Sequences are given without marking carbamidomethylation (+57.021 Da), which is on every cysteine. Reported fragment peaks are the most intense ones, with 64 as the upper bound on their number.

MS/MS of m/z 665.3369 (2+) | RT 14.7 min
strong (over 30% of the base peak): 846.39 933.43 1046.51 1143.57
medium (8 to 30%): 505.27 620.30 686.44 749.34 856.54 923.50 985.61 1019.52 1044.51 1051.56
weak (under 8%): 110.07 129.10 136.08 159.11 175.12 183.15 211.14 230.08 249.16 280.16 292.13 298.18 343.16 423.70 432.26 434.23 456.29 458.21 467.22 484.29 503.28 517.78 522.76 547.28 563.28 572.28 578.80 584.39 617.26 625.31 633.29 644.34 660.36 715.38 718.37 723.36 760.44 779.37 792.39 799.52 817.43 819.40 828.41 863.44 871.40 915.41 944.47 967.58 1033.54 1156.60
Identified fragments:
| m/z | ion |
|---|---|
| 175.12 | y1 |
| 434.23 | y4 |
| 505.27 | y5 |
| 620.30 | y6 |
| 749.34 | y7 |
| 846.39 | y8 |
| 423.70 | y8^2 |
| 933.43 | y9 |
| 467.22 | y9^2 |
| 1046.51 | y10 |
| 1143.57 | y11 |
| 572.28 | y11^2 |
| 915.41 | y9-H2O |
| 458.21 | y9-H2O^2 |
| 563.28 | y11-H2O^2 |
| 159.11 | a2 |
| 183.15 | internal PL-CO |
| 211.14 | internal PL |
| 280.16 | internal PLS-H2O |
| 298.18 | internal PLS |
Interpretation: SVPLSPEDASATR
How sure: 99%
PTMs: none
Elemental formula: C55H92N16O22
Monoisotopic mass: 1328.6572 Da
Error: +1.5 ppm
Bond coverage: 9 of 12
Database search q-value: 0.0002
From protein: TNase-like domain-containing protein (PPAR00522_LOCUS2987, A0A7S0YB08)
Residues: 115-127
Residues the ladder does not order: S1-V2, S10-T12

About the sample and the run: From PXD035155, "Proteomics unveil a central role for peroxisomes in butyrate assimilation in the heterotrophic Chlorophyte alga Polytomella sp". Sample species: Polytomella sp. SAG 198.80. Recorded for this sample: strain: SAG 198.80; material: cells; medium: HBP medium with butyrate (1 gC/L); time: exponential growth phase. The protease here was trypsin. The mass spectrometer was Q Exactive HF.